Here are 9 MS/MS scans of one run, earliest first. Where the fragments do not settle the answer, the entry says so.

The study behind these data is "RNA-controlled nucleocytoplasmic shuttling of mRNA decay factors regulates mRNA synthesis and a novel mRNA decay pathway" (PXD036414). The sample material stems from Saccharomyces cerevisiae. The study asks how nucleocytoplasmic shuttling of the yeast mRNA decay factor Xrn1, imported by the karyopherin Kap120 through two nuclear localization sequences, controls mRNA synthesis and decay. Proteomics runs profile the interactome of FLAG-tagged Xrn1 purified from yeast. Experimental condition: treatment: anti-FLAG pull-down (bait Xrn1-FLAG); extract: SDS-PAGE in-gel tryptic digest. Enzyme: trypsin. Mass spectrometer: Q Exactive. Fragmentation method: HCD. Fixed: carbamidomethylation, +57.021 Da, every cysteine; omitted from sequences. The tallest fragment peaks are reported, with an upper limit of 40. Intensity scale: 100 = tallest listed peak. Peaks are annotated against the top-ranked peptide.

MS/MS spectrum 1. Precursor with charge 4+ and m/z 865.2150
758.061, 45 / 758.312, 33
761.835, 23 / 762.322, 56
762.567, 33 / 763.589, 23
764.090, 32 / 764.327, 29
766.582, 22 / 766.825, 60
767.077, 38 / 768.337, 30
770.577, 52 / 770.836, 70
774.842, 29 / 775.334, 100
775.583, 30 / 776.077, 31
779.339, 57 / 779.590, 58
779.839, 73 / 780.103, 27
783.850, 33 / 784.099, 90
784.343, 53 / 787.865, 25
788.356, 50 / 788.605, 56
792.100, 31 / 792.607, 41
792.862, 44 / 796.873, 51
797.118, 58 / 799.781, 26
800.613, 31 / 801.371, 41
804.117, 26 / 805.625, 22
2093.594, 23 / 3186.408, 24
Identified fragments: none made
Possible sequences: unidentified

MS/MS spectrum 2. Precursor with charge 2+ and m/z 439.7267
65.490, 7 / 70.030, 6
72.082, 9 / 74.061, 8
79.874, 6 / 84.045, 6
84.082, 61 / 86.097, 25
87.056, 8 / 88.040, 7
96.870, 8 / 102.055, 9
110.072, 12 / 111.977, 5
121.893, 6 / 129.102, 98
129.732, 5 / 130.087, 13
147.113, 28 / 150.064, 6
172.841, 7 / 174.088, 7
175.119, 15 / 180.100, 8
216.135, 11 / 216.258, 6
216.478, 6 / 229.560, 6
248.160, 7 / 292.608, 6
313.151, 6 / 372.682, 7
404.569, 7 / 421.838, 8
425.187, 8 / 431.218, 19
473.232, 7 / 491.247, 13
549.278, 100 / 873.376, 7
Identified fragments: none made
Possible sequences: unknown

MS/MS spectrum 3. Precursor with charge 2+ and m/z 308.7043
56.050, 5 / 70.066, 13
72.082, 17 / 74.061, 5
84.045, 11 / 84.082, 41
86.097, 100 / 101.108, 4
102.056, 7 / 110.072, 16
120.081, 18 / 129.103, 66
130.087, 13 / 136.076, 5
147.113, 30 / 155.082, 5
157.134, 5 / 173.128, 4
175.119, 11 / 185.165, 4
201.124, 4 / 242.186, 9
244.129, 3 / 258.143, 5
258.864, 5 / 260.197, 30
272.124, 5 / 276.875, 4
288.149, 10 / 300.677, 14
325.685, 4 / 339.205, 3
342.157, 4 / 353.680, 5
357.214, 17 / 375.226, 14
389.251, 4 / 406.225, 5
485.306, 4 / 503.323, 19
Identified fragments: none made
Possible sequences: no peptide assigned

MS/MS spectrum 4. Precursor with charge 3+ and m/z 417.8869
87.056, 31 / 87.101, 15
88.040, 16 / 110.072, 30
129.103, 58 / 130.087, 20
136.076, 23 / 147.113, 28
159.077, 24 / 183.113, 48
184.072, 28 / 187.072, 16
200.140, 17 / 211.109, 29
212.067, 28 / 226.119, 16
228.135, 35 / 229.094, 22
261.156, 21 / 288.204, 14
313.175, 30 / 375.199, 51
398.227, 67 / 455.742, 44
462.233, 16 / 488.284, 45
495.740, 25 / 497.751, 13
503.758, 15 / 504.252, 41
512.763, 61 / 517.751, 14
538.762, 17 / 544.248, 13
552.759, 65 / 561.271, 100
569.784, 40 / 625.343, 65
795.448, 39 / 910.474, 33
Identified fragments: y(1) +K 147.113 | y(2) +N 261.156 | y(4) +QV 488.284 | y(9)(2+) 569.784 | y(1)-H2O 129.103 | y(1)-NH3 130.087 | y(9)-NH3(2+) 561.271 | imm(N) 87.056 | imm(D) 88.040
Possible sequences:
1. LMEKDFQVNK (0.90)

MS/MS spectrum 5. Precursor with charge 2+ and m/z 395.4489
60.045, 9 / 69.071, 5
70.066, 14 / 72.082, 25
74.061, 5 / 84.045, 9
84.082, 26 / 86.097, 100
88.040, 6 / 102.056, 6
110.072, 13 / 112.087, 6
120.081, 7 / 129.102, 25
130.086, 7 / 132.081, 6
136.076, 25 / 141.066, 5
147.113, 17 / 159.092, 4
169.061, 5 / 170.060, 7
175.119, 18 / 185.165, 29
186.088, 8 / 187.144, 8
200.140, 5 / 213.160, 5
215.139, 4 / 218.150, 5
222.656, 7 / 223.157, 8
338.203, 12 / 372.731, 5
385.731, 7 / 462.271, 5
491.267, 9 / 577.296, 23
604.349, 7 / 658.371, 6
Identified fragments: none made
Possible sequences: no confident match

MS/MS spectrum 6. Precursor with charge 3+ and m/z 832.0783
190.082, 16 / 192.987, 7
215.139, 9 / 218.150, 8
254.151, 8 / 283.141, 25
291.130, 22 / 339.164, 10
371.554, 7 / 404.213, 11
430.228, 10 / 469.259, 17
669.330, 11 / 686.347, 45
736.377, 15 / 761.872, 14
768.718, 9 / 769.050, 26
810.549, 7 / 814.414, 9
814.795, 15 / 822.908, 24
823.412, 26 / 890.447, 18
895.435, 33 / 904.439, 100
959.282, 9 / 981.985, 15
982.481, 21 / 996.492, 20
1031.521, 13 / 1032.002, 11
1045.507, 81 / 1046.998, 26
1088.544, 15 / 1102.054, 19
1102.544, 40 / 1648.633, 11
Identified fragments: none made
Possible sequences: no confident match

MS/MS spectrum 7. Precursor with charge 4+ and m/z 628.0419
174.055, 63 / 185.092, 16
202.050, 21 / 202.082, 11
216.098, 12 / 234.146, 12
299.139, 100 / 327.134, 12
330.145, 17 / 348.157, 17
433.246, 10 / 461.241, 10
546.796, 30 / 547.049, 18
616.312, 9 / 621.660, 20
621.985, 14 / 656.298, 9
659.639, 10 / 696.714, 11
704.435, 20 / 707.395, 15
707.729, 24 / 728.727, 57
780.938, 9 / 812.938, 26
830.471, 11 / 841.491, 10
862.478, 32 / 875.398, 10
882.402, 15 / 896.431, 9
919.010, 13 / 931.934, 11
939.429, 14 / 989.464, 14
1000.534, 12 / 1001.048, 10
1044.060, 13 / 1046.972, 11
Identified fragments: none made
Possible sequences: unidentified

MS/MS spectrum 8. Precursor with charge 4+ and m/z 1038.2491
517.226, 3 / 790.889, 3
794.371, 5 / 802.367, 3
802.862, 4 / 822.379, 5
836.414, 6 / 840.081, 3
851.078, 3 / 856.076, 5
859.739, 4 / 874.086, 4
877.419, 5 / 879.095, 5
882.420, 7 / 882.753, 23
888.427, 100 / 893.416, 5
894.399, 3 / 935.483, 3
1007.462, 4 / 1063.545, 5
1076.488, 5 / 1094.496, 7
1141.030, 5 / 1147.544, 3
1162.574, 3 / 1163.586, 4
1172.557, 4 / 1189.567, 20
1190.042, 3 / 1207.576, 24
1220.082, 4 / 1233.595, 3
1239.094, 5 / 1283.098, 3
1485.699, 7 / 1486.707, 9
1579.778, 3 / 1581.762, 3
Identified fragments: none made
Possible sequences: no confident match

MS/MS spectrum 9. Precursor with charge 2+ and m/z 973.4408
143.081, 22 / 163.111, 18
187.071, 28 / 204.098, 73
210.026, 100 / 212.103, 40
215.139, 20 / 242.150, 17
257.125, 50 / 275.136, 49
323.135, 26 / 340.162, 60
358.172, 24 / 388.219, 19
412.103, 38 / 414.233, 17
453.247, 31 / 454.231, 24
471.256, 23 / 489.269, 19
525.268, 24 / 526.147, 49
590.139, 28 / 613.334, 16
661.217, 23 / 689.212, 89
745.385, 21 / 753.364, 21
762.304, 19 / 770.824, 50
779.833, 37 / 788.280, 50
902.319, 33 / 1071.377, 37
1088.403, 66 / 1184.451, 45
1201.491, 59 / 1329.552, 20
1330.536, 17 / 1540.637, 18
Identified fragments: none made
Possible sequences: none found